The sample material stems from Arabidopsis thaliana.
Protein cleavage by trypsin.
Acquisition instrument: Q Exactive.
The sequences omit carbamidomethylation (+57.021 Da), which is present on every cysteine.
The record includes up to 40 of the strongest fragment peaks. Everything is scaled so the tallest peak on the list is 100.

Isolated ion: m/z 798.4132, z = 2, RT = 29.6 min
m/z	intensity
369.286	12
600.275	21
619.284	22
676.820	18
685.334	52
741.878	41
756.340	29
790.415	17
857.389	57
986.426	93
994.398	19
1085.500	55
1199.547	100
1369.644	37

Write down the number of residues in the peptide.
14 amino acid residues.

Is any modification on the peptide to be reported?
Modifications to report: none.

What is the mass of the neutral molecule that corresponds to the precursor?
M = (m/z − 1.00728) × 2 = 1594.812 Da.

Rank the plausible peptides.
ILGLNVETHSENNR [99%]

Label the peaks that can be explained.
600.275 y10++, 619.284 y5, 676.820 y12-NH3++, 685.334 y12++, 741.878 y13++, 756.340 y6, 857.389 y7, 986.426 y8, 1085.500 y9, 1199.547 y10, 1369.644 y12

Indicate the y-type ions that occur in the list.
y5, y6, y7, y8, y9, y10, y12 and y13.

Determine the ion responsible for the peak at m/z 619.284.
The m/z 619.284 peak is y5, meaning the last 5 residues (SENNR), charge 1+.

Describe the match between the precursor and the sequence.
m/z (calc) = 798.4104; error = +3.5 ppm.